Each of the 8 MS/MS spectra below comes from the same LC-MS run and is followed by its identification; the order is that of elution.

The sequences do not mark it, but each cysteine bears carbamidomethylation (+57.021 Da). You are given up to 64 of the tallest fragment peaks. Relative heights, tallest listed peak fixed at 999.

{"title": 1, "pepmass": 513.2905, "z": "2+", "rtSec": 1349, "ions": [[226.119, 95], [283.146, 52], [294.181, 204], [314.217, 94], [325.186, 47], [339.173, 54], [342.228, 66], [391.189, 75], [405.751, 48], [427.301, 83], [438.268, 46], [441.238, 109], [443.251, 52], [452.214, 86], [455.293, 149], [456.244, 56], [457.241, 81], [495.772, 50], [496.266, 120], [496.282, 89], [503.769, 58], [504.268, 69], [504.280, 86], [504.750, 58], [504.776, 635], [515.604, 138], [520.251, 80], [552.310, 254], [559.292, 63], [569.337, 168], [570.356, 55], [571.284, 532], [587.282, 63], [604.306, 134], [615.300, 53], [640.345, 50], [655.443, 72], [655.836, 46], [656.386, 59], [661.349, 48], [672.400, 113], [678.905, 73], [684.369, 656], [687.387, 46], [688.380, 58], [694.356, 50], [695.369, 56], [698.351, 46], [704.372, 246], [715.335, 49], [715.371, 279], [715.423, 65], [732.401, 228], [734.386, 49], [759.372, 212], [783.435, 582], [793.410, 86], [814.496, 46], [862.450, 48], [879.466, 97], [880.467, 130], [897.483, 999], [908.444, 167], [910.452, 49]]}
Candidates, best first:
#1 KNVINYFK	very high
Fragment annotation: [(226.119, "b_2-NH3"), (294.181, "y_2"), (314.217, "a_3"), (325.186, "b_3-NH3"), (427.301, "a_4"), (438.268, "b_4-NH3"), (455.293, "b_4"), (457.241, "y_3"), (504.280, "p-H2O 2+"), (504.776, "p-NH3 2+"), (552.310, "b_5-NH3"), (569.337, "b_5"), (571.284, "y_4"), (684.369, "y_5"), (715.371, "b_6-NH3"), (732.401, "b_6"), (783.435, "y_6"), (862.450, "b_7-NH3"), (879.466, "b_7"), (897.483, "y_7")]

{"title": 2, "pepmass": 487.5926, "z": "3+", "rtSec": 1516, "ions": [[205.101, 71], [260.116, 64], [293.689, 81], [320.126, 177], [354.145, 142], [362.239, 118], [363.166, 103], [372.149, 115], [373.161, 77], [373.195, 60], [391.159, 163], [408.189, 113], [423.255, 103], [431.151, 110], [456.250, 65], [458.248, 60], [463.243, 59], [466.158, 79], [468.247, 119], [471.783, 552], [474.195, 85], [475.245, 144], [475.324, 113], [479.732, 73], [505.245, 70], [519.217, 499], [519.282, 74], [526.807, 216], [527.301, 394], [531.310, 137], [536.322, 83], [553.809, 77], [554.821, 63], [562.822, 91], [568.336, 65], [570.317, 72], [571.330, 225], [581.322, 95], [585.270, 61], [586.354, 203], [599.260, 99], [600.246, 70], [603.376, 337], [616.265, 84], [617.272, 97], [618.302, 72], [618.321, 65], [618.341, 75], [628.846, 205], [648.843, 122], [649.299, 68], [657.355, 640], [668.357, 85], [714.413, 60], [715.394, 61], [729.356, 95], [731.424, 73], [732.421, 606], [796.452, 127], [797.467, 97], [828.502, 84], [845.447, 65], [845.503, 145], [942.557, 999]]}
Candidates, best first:
#1 FGDAQPLEQLSKK	very high
Fragment annotation: [(205.101, "b_2"), (320.126, "b_3"), (362.239, "y_3"), (363.166, "a_4"), (372.149, "GDAQ internal"), (391.159, "b_4"), (423.255, "y_7 2+"), (468.247, "QPLE internal"), (471.783, "y_8 2+"), (475.324, "y_4"), (519.217, "b_5"), (526.807, "y_9-H2O 2+"), (527.301, "y_9-NH3 2+"), (562.822, "y_10-NH3 2+"), (571.330, "y_10 2+"), (586.354, "y_5-NH3"), (603.376, "y_5"), (616.265, "b_6"), (628.846, "y_11 2+"), (657.355, "y_12 2+"), (668.357, "PLEQLS internal"), (714.413, "y_6-H2O"), (715.394, "y_6-NH3"), (729.356, "b_7"), (732.421, "y_6"), (845.503, "y_7"), (942.557, "y_8")]

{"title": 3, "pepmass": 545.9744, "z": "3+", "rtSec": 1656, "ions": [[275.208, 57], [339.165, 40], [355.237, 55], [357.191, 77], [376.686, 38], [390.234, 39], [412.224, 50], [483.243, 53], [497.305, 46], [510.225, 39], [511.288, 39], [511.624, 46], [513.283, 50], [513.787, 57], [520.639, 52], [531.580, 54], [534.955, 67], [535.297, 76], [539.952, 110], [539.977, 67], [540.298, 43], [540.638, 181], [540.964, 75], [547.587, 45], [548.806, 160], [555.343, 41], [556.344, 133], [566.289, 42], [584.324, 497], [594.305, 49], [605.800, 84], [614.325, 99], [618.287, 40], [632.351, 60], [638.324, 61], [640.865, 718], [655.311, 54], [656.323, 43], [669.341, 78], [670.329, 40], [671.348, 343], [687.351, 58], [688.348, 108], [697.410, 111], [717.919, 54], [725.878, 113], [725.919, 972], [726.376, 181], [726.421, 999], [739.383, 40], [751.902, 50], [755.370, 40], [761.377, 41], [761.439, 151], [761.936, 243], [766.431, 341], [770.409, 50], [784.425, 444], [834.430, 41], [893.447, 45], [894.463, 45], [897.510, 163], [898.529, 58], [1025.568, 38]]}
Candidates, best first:
#1 NAGILAAQIIGSHDKK	very high
Fragment annotation: [(275.208, "y_2"), (339.165, "b_4-NH3"), (390.234, "y_3"), (513.283, "y_9 2+"), (513.787, "y_9 2+ iso1"), (539.977, "p-H2O 3+"), (540.298, "p-NH3 3+"), (548.806, "y_10 2+"), (584.324, "y_11 2+"), (614.325, "y_5"), (632.351, "y_12-NH3 2+"), (640.865, "y_12 2+"), (671.348, "y_6"), (697.410, "y_13 2+"), (725.919, "y_14 2+"), (726.421, "y_14 2+ iso1"), (761.439, "y_15 2+"), (761.936, "y_15 2+ iso1"), (784.425, "y_7"), (897.510, "y_8"), (1025.568, "y_9")]

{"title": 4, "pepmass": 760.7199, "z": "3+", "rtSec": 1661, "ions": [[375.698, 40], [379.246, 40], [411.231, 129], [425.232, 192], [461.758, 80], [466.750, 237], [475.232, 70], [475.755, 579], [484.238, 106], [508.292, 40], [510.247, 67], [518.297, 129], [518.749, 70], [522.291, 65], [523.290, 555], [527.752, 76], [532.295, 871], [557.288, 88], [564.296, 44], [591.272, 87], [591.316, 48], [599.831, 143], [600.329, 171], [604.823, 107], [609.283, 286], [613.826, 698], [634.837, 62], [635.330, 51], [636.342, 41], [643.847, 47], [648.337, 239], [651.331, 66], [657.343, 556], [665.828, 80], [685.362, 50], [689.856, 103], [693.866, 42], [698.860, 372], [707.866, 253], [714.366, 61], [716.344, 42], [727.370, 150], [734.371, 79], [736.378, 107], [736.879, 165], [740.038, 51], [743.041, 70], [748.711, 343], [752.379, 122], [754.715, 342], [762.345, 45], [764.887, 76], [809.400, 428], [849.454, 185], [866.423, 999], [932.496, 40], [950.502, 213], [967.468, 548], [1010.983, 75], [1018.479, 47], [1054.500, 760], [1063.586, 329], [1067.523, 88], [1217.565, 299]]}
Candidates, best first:
#1 KLHEQNVTLYSTGGTEDFIK	very high
Fragment annotation: [(375.698, "b_6 2+"), (379.246, "b_3"), (425.232, "b_7 2+"), (466.750, "b_8-H2O 2+"), (475.232, "y_9-H2O 2+"), (475.755, "b_8 2+"), (484.238, "y_9 2+"), (518.749, "y_10-H2O 2+"), (522.291, "y_4"), (523.290, "b_9-H2O 2+"), (527.752, "y_10 2+"), (532.295, "b_9 2+"), (604.823, "b_10-H2O 2+"), (609.283, "y_11 2+"), (613.826, "b_10 2+"), (636.342, "b_5"), (648.337, "b_11-H2O 2+"), (651.331, "y_5"), (657.343, "b_11 2+"), (665.828, "y_12 2+"), (698.860, "b_12-H2O 2+"), (707.866, "b_12 2+"), (716.344, "y_13 2+"), (727.370, "b_13-H2O 2+"), (734.371, "y_6-H2O"), (736.378, "b_13 2+"), (736.879, "b_13 2+ iso1"), (752.379, "y_6"), (754.715, "p-H2O 3+"), (764.887, "b_14 2+"), (809.400, "y_7"), (849.454, "b_7"), (866.423, "y_8"), (932.496, "b_8-H2O"), (950.502, "b_8"), (967.468, "y_9"), (1010.983, "b_18 2+"), (1054.500, "y_10"), (1063.586, "b_9"), (1067.523, "b_19 2+"), (1217.565, "y_11")]

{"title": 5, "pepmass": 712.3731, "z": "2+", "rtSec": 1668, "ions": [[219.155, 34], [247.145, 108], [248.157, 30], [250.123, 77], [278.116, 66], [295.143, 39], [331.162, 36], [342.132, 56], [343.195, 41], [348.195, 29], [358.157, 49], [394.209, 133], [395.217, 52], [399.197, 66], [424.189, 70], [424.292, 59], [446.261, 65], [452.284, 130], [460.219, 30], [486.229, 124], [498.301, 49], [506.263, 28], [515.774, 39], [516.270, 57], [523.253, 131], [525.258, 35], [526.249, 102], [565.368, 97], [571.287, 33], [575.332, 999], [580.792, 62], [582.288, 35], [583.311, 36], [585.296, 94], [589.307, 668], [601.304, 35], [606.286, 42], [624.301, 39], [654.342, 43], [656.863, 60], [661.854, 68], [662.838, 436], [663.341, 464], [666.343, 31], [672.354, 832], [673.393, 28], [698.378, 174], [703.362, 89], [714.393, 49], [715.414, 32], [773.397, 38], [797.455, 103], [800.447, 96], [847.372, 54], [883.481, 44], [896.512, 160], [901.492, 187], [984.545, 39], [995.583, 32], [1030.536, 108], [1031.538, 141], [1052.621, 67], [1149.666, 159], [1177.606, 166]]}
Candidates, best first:
#1 VFFETKPEDLAK	very high
Fragment annotation: [(247.145, "b_2"), (295.143, "FF internal"), (358.157, "EDL internal"), (394.209, "b_3"), (446.261, "y_4"), (506.263, "FETK internal"), (515.774, "y_9 2+"), (523.253, "b_4"), (526.249, "PEDLA internal"), (580.792, "y_10-NH3 2+"), (589.307, "y_10 2+"), (606.286, "b_5-H2O"), (624.301, "b_5"), (654.342, "y_6-H2O"), (662.838, "y_11 2+"), (663.341, "y_11 2+ iso1"), (672.354, "y_6"), (703.362, "p-H2O 2+"), (800.447, "y_7"), (883.481, "y_8-H2O"), (901.492, "y_8"), (1030.536, "y_9"), (1177.606, "y_10")]

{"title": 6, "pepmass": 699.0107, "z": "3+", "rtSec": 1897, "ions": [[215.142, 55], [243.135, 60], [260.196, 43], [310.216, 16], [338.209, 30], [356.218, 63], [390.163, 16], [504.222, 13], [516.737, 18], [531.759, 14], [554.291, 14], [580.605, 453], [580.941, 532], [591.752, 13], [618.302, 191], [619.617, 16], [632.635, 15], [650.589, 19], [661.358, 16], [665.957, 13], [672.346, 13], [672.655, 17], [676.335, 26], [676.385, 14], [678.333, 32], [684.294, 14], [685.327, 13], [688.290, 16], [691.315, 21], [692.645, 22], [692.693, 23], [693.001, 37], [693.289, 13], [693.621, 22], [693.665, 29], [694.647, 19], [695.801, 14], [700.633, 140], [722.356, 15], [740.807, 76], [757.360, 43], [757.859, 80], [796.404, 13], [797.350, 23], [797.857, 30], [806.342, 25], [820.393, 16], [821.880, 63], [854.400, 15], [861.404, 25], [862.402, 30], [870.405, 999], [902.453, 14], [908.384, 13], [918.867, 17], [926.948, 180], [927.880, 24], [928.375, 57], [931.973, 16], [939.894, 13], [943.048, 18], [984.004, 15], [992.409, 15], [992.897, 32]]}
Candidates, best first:
#1 EILPEYDEERVYPSDIK	high
Fragment annotation: [(215.142, "a_2"), (243.135, "b_2"), (260.196, "y_2"), (338.209, "b_3-H2O"), (356.218, "b_3"), (390.163, "PEY internal"), (580.605, "y_14 3+"), (580.941, "y_14 3+ iso1"), (618.302, "y_15 3+"), (678.333, "b_11-H2O 2+"), (693.001, "p-H2O 3+"), (757.360, "y_12 2+"), (821.880, "y_13 2+"), (861.404, "y_14-H2O 2+"), (870.405, "y_14 2+"), (926.948, "y_15 2+")]

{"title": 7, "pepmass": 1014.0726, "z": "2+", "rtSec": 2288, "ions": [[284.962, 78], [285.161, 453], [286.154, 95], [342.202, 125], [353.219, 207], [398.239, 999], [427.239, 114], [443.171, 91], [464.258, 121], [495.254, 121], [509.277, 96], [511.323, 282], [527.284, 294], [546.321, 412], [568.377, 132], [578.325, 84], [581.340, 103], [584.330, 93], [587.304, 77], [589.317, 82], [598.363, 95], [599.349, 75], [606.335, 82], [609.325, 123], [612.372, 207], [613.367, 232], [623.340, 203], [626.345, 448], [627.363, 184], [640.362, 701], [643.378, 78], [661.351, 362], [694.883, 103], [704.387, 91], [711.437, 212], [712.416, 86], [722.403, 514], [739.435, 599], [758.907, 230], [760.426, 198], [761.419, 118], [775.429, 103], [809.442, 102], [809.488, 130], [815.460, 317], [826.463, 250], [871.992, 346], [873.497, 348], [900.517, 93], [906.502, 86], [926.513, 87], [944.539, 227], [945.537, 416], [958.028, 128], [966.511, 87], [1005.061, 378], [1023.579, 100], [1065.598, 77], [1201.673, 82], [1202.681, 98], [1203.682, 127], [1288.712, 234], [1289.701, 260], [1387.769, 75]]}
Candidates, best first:
#1 IGNIIEVSGTVAIVDGDKVK	very high
Fragment annotation: [(285.161, "b_3"), (342.202, "IEV internal"), (398.239, "b_4"), (511.323, "b_5"), (546.321, "y_5"), (612.372, "a_6"), (623.340, "b_6-NH3"), (640.362, "b_6"), (661.351, "y_6"), (711.437, "a_7"), (722.403, "b_7-NH3"), (739.435, "b_7"), (758.907, "y_15 2+"), (760.426, "y_7"), (809.442, "b_8-NH3"), (815.460, "y_16 2+"), (826.463, "b_8"), (871.992, "y_17 2+"), (873.497, "y_8"), (926.513, "y_9-H2O"), (944.539, "y_9"), (966.511, "b_10-H2O"), (1005.061, "p-H2O 2+"), (1065.598, "b_11-H2O"), (1201.673, "y_12"), (1202.681, "y_12 iso1"), (1203.682, "y_12 iso2"), (1288.712, "y_13"), (1387.769, "y_14")]

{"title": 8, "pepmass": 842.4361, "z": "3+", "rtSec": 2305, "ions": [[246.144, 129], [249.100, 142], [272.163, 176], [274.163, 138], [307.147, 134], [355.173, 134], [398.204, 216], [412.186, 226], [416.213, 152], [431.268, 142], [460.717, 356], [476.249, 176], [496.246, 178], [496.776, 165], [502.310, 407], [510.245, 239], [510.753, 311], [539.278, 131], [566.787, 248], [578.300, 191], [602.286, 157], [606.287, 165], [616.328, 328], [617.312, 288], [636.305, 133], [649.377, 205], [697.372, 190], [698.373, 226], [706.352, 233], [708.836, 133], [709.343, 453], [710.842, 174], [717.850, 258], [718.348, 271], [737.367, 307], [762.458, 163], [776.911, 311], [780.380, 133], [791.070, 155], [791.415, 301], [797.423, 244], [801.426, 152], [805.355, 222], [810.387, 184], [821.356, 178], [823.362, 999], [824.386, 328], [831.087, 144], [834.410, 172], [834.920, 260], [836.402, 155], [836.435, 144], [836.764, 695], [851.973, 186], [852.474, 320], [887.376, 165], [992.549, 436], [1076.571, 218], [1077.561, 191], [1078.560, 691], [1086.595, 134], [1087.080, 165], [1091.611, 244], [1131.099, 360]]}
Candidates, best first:
#1 HQSLNENPVLTNSVTEIFAQKR	very high
Fragment annotation: [(249.100, "b_2-NH3"), (412.186, "b_7 2+"), (416.213, "LTNS internal"), (431.268, "y_3"), (460.717, "b_8 2+"), (496.776, "y_8 2+"), (502.310, "y_4"), (510.245, "b_9 2+"), (566.787, "b_10 2+"), (617.312, "b_11 2+"), (649.377, "y_5"), (697.372, "y_12 2+"), (708.836, "b_13-H2O 2+"), (709.343, "b_13-NH3 2+"), (717.850, "b_13 2+"), (718.348, "b_13 2+ iso1"), (762.458, "y_6"), (805.355, "b_7-H2O"), (823.362, "b_7"), (836.435, "p-H2O 3+"), (836.764, "p-NH3 3+"), (851.973, "y_15 2+"), (852.474, "y_15 2+ iso1"), (992.549, "y_8"), (1078.560, "y_19-NH3 2+"), (1087.080, "y_19 2+"), (1091.611, "y_9")]

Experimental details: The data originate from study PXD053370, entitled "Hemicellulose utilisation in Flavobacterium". Derived from Flavobacterium sp. F52. Enzyme used for proteolysis: trypsin. Acquisition instrument: Orbitrap Fusion.